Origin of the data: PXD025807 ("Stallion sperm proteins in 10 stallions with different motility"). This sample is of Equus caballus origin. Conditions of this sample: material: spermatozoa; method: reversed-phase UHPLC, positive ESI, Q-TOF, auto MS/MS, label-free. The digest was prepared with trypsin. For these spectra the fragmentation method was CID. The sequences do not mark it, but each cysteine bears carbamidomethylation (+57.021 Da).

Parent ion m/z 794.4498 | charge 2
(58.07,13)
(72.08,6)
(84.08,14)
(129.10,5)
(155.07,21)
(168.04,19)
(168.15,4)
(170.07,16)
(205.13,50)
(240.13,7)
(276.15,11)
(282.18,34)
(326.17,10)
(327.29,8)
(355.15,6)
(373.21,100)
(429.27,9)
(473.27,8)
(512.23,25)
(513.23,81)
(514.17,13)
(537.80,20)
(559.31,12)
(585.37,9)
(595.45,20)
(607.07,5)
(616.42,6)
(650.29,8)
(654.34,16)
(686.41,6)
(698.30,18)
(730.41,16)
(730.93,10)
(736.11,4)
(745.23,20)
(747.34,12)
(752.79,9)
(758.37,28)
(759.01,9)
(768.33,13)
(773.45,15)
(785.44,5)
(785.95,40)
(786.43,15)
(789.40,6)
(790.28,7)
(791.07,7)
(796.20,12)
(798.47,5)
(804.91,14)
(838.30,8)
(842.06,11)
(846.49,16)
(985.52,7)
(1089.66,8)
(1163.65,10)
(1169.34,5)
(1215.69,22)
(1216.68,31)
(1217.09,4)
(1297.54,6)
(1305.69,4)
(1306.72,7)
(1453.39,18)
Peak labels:
* 72.08 = Imm-V
* 276.15 = y2
* 326.17 = int(VPE)
* 373.21 = y3
* 559.31 = b5
* 585.37 = y5
* 686.41 = y6
* 730.41 = y13(2+)
* 785.44 = precursor-H2O(2+)
* 785.95 = precursor-NH3(2+)
* 789.40 = b7
* 985.52 = b9-H2O
* 1215.69 = b11
* 1216.68 = b11 M+1
Candidates, best first:
1. KKNTSTELTIVPEK	0.99
Modified residues: none
Formula: C69H122N18O24
Theoretical neutral mass: 1586.8879 Da
Share of listed intensity explained: 29%
Bond coverage: 7 of 13
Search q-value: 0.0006
Neutral mass: 1586.885 Da
Residues whose order the peaks leave open: K2-S5, T6-E7, I10-V11, E13-K14